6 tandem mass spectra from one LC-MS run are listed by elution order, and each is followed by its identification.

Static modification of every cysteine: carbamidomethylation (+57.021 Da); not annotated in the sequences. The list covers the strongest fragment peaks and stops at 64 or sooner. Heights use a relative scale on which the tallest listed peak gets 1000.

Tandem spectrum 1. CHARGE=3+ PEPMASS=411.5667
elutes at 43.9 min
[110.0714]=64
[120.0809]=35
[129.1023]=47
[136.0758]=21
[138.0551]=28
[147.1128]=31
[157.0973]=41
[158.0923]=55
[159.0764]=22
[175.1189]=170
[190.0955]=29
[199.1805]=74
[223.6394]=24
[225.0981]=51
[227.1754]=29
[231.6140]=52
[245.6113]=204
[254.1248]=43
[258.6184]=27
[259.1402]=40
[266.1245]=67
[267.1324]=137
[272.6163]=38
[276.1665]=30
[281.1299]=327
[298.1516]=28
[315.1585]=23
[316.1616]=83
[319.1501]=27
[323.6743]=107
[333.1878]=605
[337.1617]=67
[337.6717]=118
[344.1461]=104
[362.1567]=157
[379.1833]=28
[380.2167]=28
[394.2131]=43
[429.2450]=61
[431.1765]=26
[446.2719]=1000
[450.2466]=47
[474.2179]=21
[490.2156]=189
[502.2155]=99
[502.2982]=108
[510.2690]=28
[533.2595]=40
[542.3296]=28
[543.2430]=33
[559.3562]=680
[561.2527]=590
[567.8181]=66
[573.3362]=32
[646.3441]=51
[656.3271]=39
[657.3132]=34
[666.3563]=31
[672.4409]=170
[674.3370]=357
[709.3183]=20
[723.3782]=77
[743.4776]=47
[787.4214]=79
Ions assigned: {"110.0714": "imm H", "158.0923": "y1-NH3", "159.0764": "int(GT)", "175.1189": "y1", "199.1805": "int(LL-CO)", "223.6394": "y4++", "225.0981": "b2", "227.1754": "int(LL)", "245.6113": "b4++", "259.1402": "y2-NH3", "266.1245": "int(HQ)", "272.6163": "b5-NH3++", "276.1665": "y2", "281.1299": "b5++", "316.1616": "y3-NH3", "333.1878": "y3", "337.1617": "int(HQA)", "337.6717": "b6++", "344.1461": "b3-H2O", "362.1567": "b3", "394.2131": "b7++", "429.2450": "y4-NH3", "446.2719": "y4", "450.2466": "int(HQAL)", "474.2179": "int(HHQA)", "490.2156": "b4", "533.2595": "a5", "542.3296": "y5-NH3", "543.2430": "b5-H2O", "559.3562": "y5", "561.2527": "b5", "573.3362": "y10++", "646.3441": "a6", "656.3271": "b6-H2O", "657.3132": "b6-NH3", "672.4409": "y6", "674.3370": "b6", "743.4776": "y7", "787.4214": "b7"}
Call: SHHQALLLGTR [99%]
Formula: C53H89N19O15

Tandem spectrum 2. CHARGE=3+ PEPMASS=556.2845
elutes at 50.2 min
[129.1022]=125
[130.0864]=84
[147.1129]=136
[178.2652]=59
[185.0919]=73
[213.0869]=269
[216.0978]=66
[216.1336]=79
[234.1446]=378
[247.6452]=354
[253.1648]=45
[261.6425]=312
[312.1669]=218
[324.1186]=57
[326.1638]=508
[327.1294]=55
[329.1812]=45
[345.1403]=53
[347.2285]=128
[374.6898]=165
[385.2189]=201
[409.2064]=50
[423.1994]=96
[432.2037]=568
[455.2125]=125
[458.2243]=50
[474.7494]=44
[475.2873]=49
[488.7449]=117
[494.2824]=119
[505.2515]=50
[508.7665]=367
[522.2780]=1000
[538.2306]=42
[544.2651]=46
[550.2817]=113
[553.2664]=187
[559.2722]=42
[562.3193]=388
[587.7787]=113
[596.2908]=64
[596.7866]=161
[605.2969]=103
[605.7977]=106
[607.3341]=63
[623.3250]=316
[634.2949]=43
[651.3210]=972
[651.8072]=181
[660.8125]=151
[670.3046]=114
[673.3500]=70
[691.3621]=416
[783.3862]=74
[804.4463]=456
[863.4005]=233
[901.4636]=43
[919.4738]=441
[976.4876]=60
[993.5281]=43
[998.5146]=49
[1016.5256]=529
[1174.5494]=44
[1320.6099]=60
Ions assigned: {"129.1022": "y1-H2O", "130.0864": "y1-NH3", "147.1129": "y1", "185.0919": "int(PD-CO)", "213.0869": "int(PD)", "216.0978": "int(SQ)", "216.1336": "y2-H2O", "234.1446": "y2", "253.1648": "b2-NH3", "261.6425": "b4++", "326.1638": "b5++", "327.1294": "int(ESQ-H2O)", "329.1812": "int(SQI)", "345.1403": "int(ESQ)", "347.2285": "y3", "374.6898": "b6++", "385.2189": "b3", "423.1994": "b7-H2O++", "432.2037": "b7++", "455.2125": "int(EPDL)", "458.2243": "int(LESQ)", "475.2873": "y4", "488.7449": "b8++", "494.2824": "a4", "505.2515": "b4-NH3", "508.7665": "y9++", "522.2780": "b4", "544.2651": "b9-H2O++", "550.2817": "parent-H2O+++", "553.2664": "b9++", "562.3193": "y5", "587.7787": "b10-H2O++", "596.7866": "b10++", "623.3250": "a5", "634.2949": "b5-NH3", "651.3210": "b5", "651.8072": "b11-H2O++", "660.8125": "b11++", "670.3046": "int(PDLESQ)", "673.3500": "y6-H2O", "691.3621": "y6", "804.4463": "y7", "863.4005": "b7", "901.4636": "y8-H2O", "919.4738": "y8", "976.4876": "b8", "998.5146": "y9-H2O", "1016.5256": "y9", "1174.5494": "b10-H2O", "1320.6099": "b11"}
Call: LRDHEPDLESQISK [99%]
Formula: C70H115N21O26

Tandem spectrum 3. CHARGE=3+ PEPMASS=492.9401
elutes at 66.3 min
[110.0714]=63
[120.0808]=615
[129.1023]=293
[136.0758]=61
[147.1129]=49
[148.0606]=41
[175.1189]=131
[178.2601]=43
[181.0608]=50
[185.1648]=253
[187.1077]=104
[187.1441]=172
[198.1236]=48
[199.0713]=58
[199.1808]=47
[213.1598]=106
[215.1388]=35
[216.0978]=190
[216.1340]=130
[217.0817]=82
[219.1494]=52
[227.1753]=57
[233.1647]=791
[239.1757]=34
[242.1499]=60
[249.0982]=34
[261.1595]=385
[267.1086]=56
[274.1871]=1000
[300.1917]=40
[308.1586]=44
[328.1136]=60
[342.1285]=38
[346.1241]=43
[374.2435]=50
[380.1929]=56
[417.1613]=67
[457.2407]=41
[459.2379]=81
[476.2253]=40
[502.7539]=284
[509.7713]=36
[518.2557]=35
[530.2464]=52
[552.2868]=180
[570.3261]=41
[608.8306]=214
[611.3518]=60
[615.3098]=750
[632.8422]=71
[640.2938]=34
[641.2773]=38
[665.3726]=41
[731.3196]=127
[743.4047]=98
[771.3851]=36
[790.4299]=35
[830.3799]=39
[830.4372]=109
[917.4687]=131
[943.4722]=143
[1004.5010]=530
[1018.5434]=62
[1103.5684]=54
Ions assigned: {"120.0808": "imm F", "175.1189": "y1", "185.1648": "int(LV-CO)", "187.1077": "int(VS)", "198.1236": "int(SK-H2O)", "199.1808": "int(LL-CO)", "213.1598": "int(LV)", "216.1340": "int(SK)", "227.1753": "int(LL)", "233.1647": "a2", "261.1595": "b2", "274.1871": "y2", "300.1917": "int(LVS)", "308.1586": "y5++", "342.1285": "int(PED)", "374.2435": "b3", "459.2379": "y8++", "502.7539": "y9++", "518.2557": "y4", "552.2868": "y10++", "608.8306": "y11++", "615.3098": "y5", "665.3726": "y12++", "743.4047": "y6", "830.4372": "y7", "917.4687": "y8", "1004.5010": "y9", "1103.5684": "y10"}
Call: FLLVSSSKPEDVR [99%]
Formula: C66H109N17O21

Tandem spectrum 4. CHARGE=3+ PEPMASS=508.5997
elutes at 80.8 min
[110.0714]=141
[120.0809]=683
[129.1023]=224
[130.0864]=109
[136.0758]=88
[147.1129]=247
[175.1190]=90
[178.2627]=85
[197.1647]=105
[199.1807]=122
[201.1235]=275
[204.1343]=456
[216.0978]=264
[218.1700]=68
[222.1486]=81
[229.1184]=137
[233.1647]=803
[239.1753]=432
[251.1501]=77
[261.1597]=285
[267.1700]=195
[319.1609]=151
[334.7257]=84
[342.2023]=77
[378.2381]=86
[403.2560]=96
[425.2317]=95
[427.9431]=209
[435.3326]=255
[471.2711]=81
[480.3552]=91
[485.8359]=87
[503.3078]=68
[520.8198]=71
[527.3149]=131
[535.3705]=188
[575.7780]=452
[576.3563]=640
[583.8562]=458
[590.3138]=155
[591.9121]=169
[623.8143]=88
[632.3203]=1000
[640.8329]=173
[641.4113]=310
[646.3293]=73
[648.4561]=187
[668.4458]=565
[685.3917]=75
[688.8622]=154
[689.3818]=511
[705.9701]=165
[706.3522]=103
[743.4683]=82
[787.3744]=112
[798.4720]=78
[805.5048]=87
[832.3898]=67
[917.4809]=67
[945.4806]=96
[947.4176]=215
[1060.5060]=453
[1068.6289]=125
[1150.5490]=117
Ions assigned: {"120.0809": "imm F", "129.1023": "y1-H2O", "130.0864": "y1-NH3", "147.1129": "y1", "204.1343": "y2", "233.1647": "a2", "261.1597": "b2", "319.1609": "y3", "425.2317": "y7++", "575.7780": "y10++", "632.3203": "y11++", "688.8622": "y12++", "917.4809": "a8", "945.4806": "b8", "1150.5490": "y10"}
Call: FLLGEDNRFIDGK [99%]
Formula: C69H106N18O21

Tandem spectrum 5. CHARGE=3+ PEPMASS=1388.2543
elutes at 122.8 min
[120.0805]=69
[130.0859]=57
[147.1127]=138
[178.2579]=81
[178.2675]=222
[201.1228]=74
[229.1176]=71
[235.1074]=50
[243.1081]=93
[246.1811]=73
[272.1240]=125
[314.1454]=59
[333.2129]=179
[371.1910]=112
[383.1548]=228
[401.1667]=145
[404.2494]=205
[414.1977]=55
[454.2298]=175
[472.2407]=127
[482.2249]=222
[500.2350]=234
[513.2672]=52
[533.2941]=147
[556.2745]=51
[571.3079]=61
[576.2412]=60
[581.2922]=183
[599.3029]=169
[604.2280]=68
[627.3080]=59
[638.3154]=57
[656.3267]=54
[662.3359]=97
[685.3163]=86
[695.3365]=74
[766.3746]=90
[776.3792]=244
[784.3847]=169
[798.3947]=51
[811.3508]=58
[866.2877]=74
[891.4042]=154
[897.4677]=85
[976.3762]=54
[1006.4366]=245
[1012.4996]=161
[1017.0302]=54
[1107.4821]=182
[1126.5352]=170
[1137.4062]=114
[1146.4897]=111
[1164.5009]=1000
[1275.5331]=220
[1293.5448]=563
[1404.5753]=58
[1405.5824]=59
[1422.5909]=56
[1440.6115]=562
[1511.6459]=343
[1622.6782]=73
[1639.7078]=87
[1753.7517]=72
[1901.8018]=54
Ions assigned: {"120.0805": "imm F", "130.0859": "y1-NH3", "147.1127": "y1", "201.1228": "a2", "229.1176": "b2", "243.1081": "int(NQ)", "246.1811": "y2", "272.1240": "int(VGD)", "314.1454": "int(NQA)", "333.2129": "y3", "371.1910": "int(VGDV)", "383.1548": "b4-H2O", "401.1667": "b4", "404.2494": "y4", "414.1977": "int(ALDN)", "472.2407": "a5", "482.2249": "b5-H2O", "500.2350": "b5", "533.2941": "y5", "571.3079": "a6", "581.2922": "b6-H2O", "599.3029": "b6", "604.2280": "int(PFEDD)", "638.3154": "b7-H2O", "656.3267": "b7", "662.3359": "y6", "695.3365": "b8-H2O", "766.3746": "b9-H2O", "776.3792": "y7", "784.3847": "b9", "811.3508": "y15-H2O++", "891.4042": "y8", "897.4677": "b10", "1006.4366": "y9", "1012.4996": "b11", "1107.4821": "y10", "1126.5352": "b12", "1146.4897": "y11-H2O", "1164.5009": "y11", "1275.5331": "y12-H2O", "1293.5448": "y12", "1422.5909": "y13-H2O", "1440.6115": "y13", "1511.6459": "y14", "1622.6782": "y15-NH3", "1639.7078": "y15", "1753.7517": "y16"}
Call: EVGDVVGGALDNPFEDDM(ox)DGVDFNQAFEGTDDNEEASVK [99%]
Formula: C174H256N44O73S

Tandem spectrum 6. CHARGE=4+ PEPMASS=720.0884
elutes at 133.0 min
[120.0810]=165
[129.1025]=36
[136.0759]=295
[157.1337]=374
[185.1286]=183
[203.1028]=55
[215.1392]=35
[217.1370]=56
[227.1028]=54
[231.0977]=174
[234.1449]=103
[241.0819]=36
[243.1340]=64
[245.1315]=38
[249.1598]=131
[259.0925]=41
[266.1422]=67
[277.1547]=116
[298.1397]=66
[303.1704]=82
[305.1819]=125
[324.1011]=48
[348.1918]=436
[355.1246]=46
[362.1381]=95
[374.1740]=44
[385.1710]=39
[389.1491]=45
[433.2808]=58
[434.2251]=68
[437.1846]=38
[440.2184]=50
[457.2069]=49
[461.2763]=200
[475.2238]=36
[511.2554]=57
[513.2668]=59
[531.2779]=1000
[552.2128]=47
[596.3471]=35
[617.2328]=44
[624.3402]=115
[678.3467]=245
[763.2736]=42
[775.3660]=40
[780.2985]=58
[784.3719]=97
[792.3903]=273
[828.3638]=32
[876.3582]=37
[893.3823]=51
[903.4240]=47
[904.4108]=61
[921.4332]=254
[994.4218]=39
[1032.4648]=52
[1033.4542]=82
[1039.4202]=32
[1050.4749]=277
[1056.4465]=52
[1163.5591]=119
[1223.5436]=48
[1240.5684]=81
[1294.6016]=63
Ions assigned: {"120.0810": "imm F", "129.1025": "y1-H2O", "136.0759": "imm Y", "157.1337": "a2", "185.1286": "b2", "203.1028": "int(TE-CO)", "215.1392": "int(IT)", "217.1370": "int(ML-CO)", "227.1028": "int(PE)", "231.0977": "int(TE)", "234.1449": "y2", "241.0819": "int(EE-H2O)", "243.1340": "int(LE)", "245.1315": "int(ML)", "249.1598": "int(IY-CO)", "259.0925": "int(EE)", "266.1422": "y5++", "277.1547": "int(IY)", "298.1397": "int(PEA)", "305.1819": "y3", "324.1011": "int(YC)", "348.1918": "b3", "362.1381": "int(TEM)", "374.1740": "int(EML)", "385.1710": "int(PEAS)", "389.1491": "int(CLD)", "433.2808": "a4", "434.2251": "y4", "437.1846": "int(LYC)", "440.2184": "int(YLY)", "457.2069": "int(LDNN)", "461.2763": "b4", "475.2238": "int(ITEM)", "513.2668": "y5-H2O", "531.2779": "y5", "552.2128": "int(YCLD)", "596.3471": "a5", "624.3402": "b5", "678.3467": "y6", "775.3660": "y7-NH3", "784.3719": "b6", "792.3903": "y7", "903.4240": "y8-H2O", "904.4108": "y8-NH3", "921.4332": "y8", "1032.4648": "y9-H2O", "1033.4542": "y9-NH3", "1050.4749": "y9", "1163.5591": "y10", "1223.5436": "b10-NH3", "1240.5684": "b10", "1294.6016": "y11"}
Call: AIYLYCLDNNITEMLEENFPEASK [99%]
Formula: C127H193N29O43S2

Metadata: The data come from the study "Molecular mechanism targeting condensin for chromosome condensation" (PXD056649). Origin (species): Saccharomyces cerevisiae. Crosslinking mass spectrometry of recombinant budding yeast proteins to map how the shugoshin Sgo1 binds the condensin subunit Ycg1. Full-length Sgo1 with the condensin holo-complex, and an Sgo1 fragment (350-590) with a Ycg1-Brn1 subcomplex, were crosslinked with BS3 or EDC and the crosslinked bands were digested and analysed. The sample: material: recombinant full-length Sgo1 with condensin holo-complex; treatment: BS3 crosslinking; extract: gel band, GluC then trypsin digest. The protease here was trypsin. Spectra from Orbitrap Fusion Lumos.